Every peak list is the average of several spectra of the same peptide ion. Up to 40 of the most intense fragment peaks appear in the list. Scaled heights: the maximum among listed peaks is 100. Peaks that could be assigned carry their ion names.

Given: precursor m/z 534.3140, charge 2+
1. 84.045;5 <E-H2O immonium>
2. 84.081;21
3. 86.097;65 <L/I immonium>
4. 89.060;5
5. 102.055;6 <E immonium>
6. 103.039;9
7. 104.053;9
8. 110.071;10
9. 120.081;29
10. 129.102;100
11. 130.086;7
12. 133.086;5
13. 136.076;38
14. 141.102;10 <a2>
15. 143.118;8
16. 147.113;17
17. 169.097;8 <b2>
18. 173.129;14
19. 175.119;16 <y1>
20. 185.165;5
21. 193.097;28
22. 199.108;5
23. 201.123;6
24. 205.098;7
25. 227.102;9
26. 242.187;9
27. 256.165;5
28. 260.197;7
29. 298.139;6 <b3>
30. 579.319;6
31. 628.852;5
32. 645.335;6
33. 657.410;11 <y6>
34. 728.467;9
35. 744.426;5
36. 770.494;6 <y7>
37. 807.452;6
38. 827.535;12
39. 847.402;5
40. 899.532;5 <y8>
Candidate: APEIAQLGLR [good]
Elemental formula: C47H82N14O14; Bonds covered: 4 of 9; Order taken from the database: A1-P2, A5-L9

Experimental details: The sample was prepared from Escherichia coli. Fragment ions were generated by HCD.